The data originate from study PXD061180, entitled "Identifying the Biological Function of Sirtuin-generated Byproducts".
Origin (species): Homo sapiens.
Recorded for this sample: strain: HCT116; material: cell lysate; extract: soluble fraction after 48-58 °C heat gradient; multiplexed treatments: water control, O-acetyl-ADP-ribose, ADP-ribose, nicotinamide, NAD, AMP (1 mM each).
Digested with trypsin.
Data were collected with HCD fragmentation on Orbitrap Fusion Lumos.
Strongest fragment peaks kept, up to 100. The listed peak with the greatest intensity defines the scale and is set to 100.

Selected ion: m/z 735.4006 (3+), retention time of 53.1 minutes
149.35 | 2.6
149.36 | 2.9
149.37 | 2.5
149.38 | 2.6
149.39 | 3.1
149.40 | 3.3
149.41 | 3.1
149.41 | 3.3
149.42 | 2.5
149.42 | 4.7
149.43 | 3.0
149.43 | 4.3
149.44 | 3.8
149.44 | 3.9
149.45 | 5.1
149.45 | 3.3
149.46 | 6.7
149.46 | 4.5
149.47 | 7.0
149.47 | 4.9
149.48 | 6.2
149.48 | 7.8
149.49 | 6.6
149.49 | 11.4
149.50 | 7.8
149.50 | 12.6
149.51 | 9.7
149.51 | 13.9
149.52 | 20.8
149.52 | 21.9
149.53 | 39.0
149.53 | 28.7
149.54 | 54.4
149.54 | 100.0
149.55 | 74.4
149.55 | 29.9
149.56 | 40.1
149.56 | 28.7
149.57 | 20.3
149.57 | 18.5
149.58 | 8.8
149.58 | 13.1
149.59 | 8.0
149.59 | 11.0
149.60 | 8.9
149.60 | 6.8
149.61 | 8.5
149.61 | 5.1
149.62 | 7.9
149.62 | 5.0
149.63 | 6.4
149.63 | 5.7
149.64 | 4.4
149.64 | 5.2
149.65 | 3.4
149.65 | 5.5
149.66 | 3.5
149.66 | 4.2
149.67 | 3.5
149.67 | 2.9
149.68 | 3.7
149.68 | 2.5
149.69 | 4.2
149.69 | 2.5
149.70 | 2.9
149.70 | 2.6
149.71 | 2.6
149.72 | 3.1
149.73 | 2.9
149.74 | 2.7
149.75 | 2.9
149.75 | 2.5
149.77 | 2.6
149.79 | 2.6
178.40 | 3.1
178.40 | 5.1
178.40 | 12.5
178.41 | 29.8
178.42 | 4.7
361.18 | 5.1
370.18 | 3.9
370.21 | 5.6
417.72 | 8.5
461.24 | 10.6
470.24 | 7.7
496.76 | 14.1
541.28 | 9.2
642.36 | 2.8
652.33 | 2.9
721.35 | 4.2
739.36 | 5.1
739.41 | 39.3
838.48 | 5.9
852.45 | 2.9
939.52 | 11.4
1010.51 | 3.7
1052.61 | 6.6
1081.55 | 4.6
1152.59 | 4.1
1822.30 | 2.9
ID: [TMTpro]-EM[Oxidation]ASLSAAAITVPPSVPSR (90%)
Modifications: a TMTpro tag on the N-terminus and oxidation on M2
Monoisotopic mass: 2203.1843 Da
Precursor error: -2.0 ppm
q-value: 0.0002
Protein: Protein diaphanous homolog 1 (DIAPH1, O60610)
Position in protein: 561-579
Fragment annotation: y7 at 739.41, y9 at 939.52, y10 at 1052.61, y8 at 838.48, y7 2+ at 370.21, b4 at 739.36, b8 at 1081.55, b4-H2O at 721.35, b9 at 1152.59, b7 at 1010.51, b3 at 652.33, b5 at 852.45, y6 at 642.36